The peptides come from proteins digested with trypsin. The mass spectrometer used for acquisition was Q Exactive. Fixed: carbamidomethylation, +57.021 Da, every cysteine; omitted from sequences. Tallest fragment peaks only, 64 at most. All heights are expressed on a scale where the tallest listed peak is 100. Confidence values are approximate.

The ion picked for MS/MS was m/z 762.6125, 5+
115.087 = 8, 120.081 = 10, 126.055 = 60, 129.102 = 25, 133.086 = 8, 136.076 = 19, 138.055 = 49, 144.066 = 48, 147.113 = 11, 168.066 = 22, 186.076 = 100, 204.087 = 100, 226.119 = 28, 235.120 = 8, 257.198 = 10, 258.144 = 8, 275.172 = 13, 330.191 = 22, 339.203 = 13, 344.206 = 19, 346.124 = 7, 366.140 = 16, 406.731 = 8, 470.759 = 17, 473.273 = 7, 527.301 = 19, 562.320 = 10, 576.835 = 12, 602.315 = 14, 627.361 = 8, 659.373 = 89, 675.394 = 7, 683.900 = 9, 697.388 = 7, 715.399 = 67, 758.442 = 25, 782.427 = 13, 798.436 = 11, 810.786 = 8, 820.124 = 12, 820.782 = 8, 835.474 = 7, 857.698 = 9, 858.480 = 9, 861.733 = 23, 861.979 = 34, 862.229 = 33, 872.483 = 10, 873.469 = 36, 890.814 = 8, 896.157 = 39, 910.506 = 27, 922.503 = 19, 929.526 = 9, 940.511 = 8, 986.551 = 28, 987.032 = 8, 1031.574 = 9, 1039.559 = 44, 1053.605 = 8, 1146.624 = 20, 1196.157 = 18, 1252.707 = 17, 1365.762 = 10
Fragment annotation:
- 147.113: y1+
- 275.172: y2+
- 562.320: y5+
- 659.373: y6+
- 330.191: y6++
- 758.442: y7+
- 873.469: y8+
- 986.551: y9+
- 922.503: y17++
- 1039.559: y19++
- 1146.624: y21++
- 1196.157: y22++
- 1252.707: y23++
- 835.474: y23+++
- 910.506: y25+++
- 257.198: b2+
- 129.102: b2++
- 473.273: b4+
- 602.315: b5+
- 715.399: b6+
- 406.731: b7++
- 940.511: b8+
- 470.759: b8++
- 1053.605: b9+
- 527.301: b9++
- 576.835: b10++
- 627.361: b11++
- 683.900: b12++
- 1031.574: b18++
- 782.427: b21+++
- 820.124: b22+++
- 896.157: b24+++
- 258.144: y2-NH3+
- 697.388: b6-H2O+
- 675.394: b12-NH3++
- 138.055: HexNAc fragment oxonium
- 144.066: HexNAc fragment oxonium
- 168.066: HexNAc-2H2O oxonium
- 186.076: HexNAc-H2O oxonium
- 204.087: HexNAc oxonium
- 366.140: HexHexNAc oxonium
- 861.733: Y0++++
- 226.119: internal PQ
- 235.120: internal PH
- 339.203: internal LPQ
- 346.124: internal TDE
- 861.979: Y0++++ isotope
- 862.229: Y0++++ 2nd isotope
ID: KKTDELPQLVTLPHPNLHGPEILDVPSTVQK plus O-linked sugar of composition HexNAc1Hex1 (+365.132 Da), site not determined
Match confidence: good, 90%
Precursor neutral mass: 3808.026 Da